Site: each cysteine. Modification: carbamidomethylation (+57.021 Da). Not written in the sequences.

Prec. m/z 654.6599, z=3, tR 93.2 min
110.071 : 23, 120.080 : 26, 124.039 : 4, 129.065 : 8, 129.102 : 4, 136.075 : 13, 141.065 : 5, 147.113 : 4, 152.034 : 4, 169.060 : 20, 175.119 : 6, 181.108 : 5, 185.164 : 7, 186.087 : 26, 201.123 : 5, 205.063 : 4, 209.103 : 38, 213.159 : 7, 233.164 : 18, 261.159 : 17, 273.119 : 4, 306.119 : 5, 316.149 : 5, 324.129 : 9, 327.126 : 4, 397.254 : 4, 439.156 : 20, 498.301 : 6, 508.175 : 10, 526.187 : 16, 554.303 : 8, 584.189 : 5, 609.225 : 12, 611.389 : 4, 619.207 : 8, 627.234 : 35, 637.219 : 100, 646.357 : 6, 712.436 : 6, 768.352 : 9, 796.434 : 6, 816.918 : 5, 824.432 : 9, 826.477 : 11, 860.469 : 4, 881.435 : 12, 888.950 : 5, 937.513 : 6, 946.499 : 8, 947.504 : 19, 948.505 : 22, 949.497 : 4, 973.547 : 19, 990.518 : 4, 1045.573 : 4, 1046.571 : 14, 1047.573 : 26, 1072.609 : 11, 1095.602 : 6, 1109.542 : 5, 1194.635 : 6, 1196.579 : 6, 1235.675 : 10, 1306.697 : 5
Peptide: GQSGPNDAYVFNTLTHLK
Confidence: confident
Molecular formula: C87H132N24O28
Error: -3.3 ppm
Explained intensity: 27%
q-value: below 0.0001
Precursor neutral mass: 1960.958 Da
Order taken from the database: G1-Q2, P5-D7, H16-L17
Labelled peaks:
110.071 : 23 [Imm-H], 120.080 : 26 [Imm-F], 124.039 : 4 [?], 129.065 : 8 [?], 129.102 : 4 [y1-18], 136.075 : 13 [Imm-Y], 141.065 : 5 [?], 147.113 : 4 [y1], 152.034 : 4 [?], 169.060 : 20 [b2-17], 175.119 : 6 [?], 181.108 : 5 [?], 185.164 : 7 [?], 186.087 : 26 [b2], 201.123 : 5 [?], 205.063 : 4 [?], 209.103 : 38 [?], 213.159 : 7 [?], 233.164 : 18 [?], 261.159 : 17 [?], 273.119 : 4 [b3], 306.119 : 5 [?], 316.149 : 5 [?], 324.129 : 9 [?], 327.126 : 4 [?], 397.254 : 4 [y3], 439.156 : 20 [?], 498.301 : 6 [y4], 508.175 : 10 [?], 526.187 : 16 [?], 554.303 : 8 [?], 584.189 : 5 [?], 609.225 : 12 [?], 611.389 : 4 [y5], 619.207 : 8 [?], 627.234 : 35 [?], 637.219 : 100 [?], 646.357 : 6 [?], 712.436 : 6 [y6], 768.352 : 9 [?], 796.434 : 6 [?], 816.918 : 5 [y14^2], 824.432 : 9 [?], 826.477 : 11 [y7], 860.469 : 4 [?], 881.435 : 12 [?], 888.950 : 5 [y16^2], 937.513 : 6 [?], 946.499 : 8 [?], 947.504 : 19 [?], 948.505 : 22 [?], 949.497 : 4 [?], 973.547 : 19 [y8], 990.518 : 4 [?], 1045.573 : 4 [?], 1046.571 : 14 [?], 1047.573 : 26 [?], 1072.609 : 11 [y9], 1095.602 : 6 [?], 1109.542 : 5 [?], 1194.635 : 6 [?], 1196.579 : 6 [?], 1235.675 : 10 [y10], 1306.697 : 5 [y11]
Probably co-isolated: ISDILDSVYER/2 at m/z 655.33, with y1 175.119, b2 201.123, b3 316.149, y6 768.352, y7 881.435, y9 1109.542, y10 1196.579

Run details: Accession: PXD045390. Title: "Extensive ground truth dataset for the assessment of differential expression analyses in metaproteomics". Digested with trypsin. Measured on Orbitrap Exploris 480 (HCD).